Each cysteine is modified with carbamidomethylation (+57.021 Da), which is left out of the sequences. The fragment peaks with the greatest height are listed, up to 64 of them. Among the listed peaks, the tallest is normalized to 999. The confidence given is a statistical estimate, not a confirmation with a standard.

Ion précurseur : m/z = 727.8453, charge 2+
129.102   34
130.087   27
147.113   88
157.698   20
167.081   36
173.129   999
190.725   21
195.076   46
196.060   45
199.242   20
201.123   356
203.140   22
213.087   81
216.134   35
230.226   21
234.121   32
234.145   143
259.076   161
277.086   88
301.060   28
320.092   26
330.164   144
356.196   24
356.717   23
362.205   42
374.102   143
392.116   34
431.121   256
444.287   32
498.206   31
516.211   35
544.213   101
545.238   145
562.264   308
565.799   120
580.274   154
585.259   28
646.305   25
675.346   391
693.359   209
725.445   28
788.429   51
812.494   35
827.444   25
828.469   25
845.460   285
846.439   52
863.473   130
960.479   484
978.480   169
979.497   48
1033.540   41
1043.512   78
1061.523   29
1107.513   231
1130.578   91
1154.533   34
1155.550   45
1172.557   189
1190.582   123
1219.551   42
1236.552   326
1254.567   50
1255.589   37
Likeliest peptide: SIEM[Oxidation]DGLLW[Dioxidation]GASK
Match probability: 90%
Not ruled out: n/a
Mods: oxidation on M4 and dioxidation on W9; Elemental formula: C62H99N15O23S; Calculated mass: 1453.6759 Da; Error: +0.1 ppm; Share of listed intensity explained: 72%; Bond coverage: 9 of 12; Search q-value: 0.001; Protein match: Elongation factor 1-beta' (LOC113507643, A0A7E5WZM8); Residues: 163-175
Fragment matches:
129.102 y1-H2O
130.087 y1-NH3
147.113 y1
173.129 a2
201.123 b2
216.134 y2-H2O
234.145 y2
259.076 int(EM[Oxidation]-H2O)
277.086 int(EM[Oxidation])
320.092 int(M[Oxidation]DG)
330.164 b3
362.205 y4
374.102 int(EM[Oxidation]D-H2O)
392.116 int(EM[Oxidation]D)
562.264 y5-H2O
580.274 y5
675.346 y6-H2O
693.359 y6
788.429 y7-H2O
845.460 y8-H2O
846.439 y8-NH3
863.473 y8
960.479 y9-H2O
978.480 y9
1061.523 y10-CH4SO
1107.513 y10-H2O
1236.552 y11-H2O
1254.567 y11

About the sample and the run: The study covers Spodoptera frugiperda and Trichoplusia ni. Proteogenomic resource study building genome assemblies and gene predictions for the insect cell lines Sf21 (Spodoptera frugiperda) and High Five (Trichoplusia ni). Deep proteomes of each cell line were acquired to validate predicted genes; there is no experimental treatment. Sample conditions: strain: High Five; material: cells; extract: tryptic peptides, high pH reversed-phase prefractionated; method: MaxQuant Andromeda peak list, HCD FTMS. The digestion used trypsin. Note that fragments of known charge are reported as if singly charged.